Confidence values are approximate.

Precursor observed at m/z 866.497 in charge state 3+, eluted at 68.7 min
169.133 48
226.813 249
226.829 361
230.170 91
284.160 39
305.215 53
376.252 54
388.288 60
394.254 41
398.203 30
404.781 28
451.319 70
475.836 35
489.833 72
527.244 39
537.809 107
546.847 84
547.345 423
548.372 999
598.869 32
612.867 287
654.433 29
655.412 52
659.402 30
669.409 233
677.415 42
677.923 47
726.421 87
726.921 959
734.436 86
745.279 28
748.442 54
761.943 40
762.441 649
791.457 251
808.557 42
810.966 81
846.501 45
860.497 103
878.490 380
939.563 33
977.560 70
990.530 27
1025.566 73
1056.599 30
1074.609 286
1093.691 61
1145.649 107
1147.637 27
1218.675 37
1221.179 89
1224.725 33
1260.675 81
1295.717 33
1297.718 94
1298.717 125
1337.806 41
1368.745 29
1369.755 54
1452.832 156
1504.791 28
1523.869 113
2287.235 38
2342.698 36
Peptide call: [TMTpro]-AK[TMTpro]GIDMLDAPVSGGEPK[TMTpro]
Assignment confidence: 99%
Competing matches: -
Mods: a TMTpro tag on the N-terminus, a TMTpro tag on K2 and a TMTpro tag on K17; Elemental formula: C96[13C]21H196N22[15N]6O34S; Monoisotopic mass: 2596.4716 Da; Cleavages seen: 15 of 16; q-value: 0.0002
Explained peaks: 284.160: int. PVS, 305.215: intact tag, 376.252: b1, 398.203: int. PVSGG, 404.781: b2(2+), 451.319: y1, 489.833: b4(2+), 527.244: int. PVSGGE, 537.809: y8(2+), 547.345: b5(2+), 548.372: y2, 612.867: b6(2+), 659.402: y3-18, 669.409: b7(2+), 677.415: y3, 726.921: b8(2+), 734.436: y4, 762.441: b9(2+), 791.457: y5, 808.557: b2, 810.966: b10(2+), 860.497: b11(2+), 878.490: y6, 977.560: y7, 1025.566: b15(2+), 1056.599: y8-18, 1074.609: y8, 1093.691: b5, 1145.649: y9, 1224.725: b6, 1260.675: y10, 1337.806: b7, 1452.832: b8, 1504.791: y12, 1523.869: b9

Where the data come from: Digestion enzyme: trypsin. Instrument used: Orbitrap Fusion Lumos.